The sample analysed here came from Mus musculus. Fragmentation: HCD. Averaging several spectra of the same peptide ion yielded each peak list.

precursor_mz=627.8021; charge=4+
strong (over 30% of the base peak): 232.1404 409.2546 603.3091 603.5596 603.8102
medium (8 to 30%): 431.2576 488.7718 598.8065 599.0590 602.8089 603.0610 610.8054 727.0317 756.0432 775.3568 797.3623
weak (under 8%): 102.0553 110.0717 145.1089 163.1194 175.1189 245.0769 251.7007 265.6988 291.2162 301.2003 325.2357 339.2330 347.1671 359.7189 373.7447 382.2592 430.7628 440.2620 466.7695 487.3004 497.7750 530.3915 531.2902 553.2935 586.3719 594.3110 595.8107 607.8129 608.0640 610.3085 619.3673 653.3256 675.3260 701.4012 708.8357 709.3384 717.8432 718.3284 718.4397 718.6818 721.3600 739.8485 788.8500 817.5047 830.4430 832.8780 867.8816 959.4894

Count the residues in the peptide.
A total of 17 residues.

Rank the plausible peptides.
[+144.1021]-LK[+144.1021]FS[+79.9663]DDEDEEDVVK[+144.1021]DGR
Estimated confidence: 0.99

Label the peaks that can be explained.
| m/z | ion |
|---|---|
| 102.0553 | E immonium |
| 145.1089 | intact tag |
| 175.1189 | y1 |
| 232.1404 | y2 |
| 245.0769 | int. DE |
| 265.6988 | b2 2+ |
| 339.2330 | b3 2+ |
| 347.1671 | y3 |
| 359.7189 | y5 2+ |
| 373.7447 | b4-H3PO4 2+ |
| 409.2546 | y6 2+ |
| 431.2576 | b5-H3PO4 2+ |
| 466.7695 | y7 2+ |
| 487.3004 | int. VK[+144.1021]D |
| 488.7718 | b6-H3PO4 2+ |
| 530.3915 | b2 |
| 531.2902 | y8 2+ |
| 553.2935 | b7-H3PO4 2+ |
| 586.3719 | int. DVVK[+144.1021] |
| 595.8107 | y9 2+ |
| 603.3091 | precursor-H3PO4 4+ |
| 603.5596 | precursor-H3PO4 4+ iso1 |
| 603.8102 | precursor-H3PO4 4+ iso2 |
| 610.8054 | b8-H3PO4 2+ |
| 619.3673 | y4 |
| 653.3256 | y10 2+ |
| 675.3260 | b9-H3PO4 2+ |
| 701.4012 | y5-NH3 |
| 708.8357 | y11-H2O 2+ |
| 709.3384 | y11-NH3 2+ |
| 717.8432 | y11 2+ |
| 718.4397 | y5 |
| 739.8485 | b10-H3PO4 2+ |
| 775.3568 | y12 2+ |
| 788.8500 | b10 2+ |
| 797.3623 | b11-H3PO4 2+ |
| 817.5047 | y6 |
| 832.8780 | y13 2+ |
| 959.4894 | b5 |

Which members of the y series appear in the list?
y1, y2, y3, y4, y5, y6, y7, y8, y9, y10, y11, y12 and y13.

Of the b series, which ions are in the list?
b2, b3, b5 and b10.